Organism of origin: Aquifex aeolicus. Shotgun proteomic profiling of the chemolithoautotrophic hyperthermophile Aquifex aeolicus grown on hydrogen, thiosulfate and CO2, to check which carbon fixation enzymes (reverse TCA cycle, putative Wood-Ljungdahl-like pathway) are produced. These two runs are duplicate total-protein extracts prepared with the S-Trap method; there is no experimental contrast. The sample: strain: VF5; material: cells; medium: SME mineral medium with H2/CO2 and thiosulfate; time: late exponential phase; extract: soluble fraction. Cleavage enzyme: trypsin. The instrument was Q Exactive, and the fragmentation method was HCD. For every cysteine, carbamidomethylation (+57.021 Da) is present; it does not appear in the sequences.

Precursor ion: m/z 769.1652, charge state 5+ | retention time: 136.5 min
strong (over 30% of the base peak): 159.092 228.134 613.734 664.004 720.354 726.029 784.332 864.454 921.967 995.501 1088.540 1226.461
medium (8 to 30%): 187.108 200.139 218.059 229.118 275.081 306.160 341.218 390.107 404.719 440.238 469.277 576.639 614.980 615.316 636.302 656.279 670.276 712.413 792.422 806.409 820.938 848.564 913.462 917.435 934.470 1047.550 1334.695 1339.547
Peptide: CGGDSFTKEEDILDVWFDSGCSHAAVIRPLGFQK
Probability correct: 90%
Alternative assignments: none found
PTMs: only the fixed ones | Elemental formula: C169H253N45O54S2 | Monoisotopic mass: 3840.7876 Da | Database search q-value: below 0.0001 | Protein's organism: Aquifex aeolicus | Residues the ladder does not order: C1-G2, S5-D11, L13-D14, S22-K34
Annotation:
* 921.967 = y17 2+
* 159.092 = Imm-W
* 995.501 = y18 2+
* 664.004 = y18 3+
* 784.332 = b14 2+
* 613.734 = b11 2+
* 864.454 = y16 2+
* 1088.540 = y19 2+
* 726.029 = y19 3+
* 1226.461 = b11
* 615.316 = y17 3+ isotope
* 820.938 = y15 2+
* 670.276 = b12 2+
* 576.639 = y16 3+
* 1339.547 = b12
* 614.980 = y17 3+
* 390.107 = b4
* 229.118 = int(DI)
* 712.413 = y13 2+
* 913.462 = y17-NH3 2+
* 275.081 = b3
* 792.422 = y14 2+
* 218.059 = b2